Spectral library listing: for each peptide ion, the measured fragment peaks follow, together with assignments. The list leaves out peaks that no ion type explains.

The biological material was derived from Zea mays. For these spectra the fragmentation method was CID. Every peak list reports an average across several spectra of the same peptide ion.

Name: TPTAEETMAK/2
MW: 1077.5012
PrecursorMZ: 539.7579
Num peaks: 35
199.105 52 b2
282.140 61 b3-18
300.152 52 b3
349.187 59 y3
371.188 38 b4
399.183 36 internal-PTAE
431.695 36 y8-18^2
450.230 157 y4
451.241 44 y4 M+1
480.220 54 y9-18^2
489.226 844 y9^2
500.224 65 b5
528.220 42 internal-PTAEE
530.747 165 p-18^2
561.262 36 y5-18
579.273 211 y5
611.255 59 b6-18
629.269 101 b6
630.263 30 b6 M+1
690.304 61 y6-18
702.320 20 a7
708.313 445 y6
712.309 49 b7-18
713.301 35 b7-18 M+1
730.315 95 b7
761.334 45 y7-18
779.350 651 y7
843.341 45 b8-18
861.352 53 b8
862.386 110 y8-18
880.396 999 y8
914.383 29 b9-18
932.384 24 b9
959.435 21 y9-18
977.449 177 y9
Posterior probability: 0.99

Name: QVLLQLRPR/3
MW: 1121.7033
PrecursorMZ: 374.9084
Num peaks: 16
272.169 148 y2
326.692 103 y5-17^2
368.896 91 p-18^3
369.233 223 p-17^3
391.746 714 y6^2
448.288 999 y7^2
454.298 75 b4
497.821 68 y8^2
511.330 83 internal-LQLR
524.320 261 y4-17
541.347 88 y4
564.335 98 b5-18
652.379 900 y5-17
669.396 99 y5
765.455 444 y6-17
782.493 123 y6
Posterior probability: 0.99

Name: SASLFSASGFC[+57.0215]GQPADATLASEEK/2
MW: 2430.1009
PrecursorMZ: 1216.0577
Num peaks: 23
341.176 160 b4-18
492.222 521 y4
563.261 442 y5
575.274 304 b6-18
593.282 340 b6
646.304 210 b7-18
664.322 496 b7
676.341 514 y6
733.344 213 b8-18
751.349 360 b8
777.398 328 y7
790.356 231 b9-18
808.381 225 b9
848.415 189 y8
937.434 118 b10-18
955.443 307 b10
963.432 600 y9
964.450 167 y9 M+1
1115.467 246 b11
1131.541 999 y11
1207.047 171 p-18^2
1207.534 470 p-17^2
1300.548 258 b13
Posterior probability: 0.99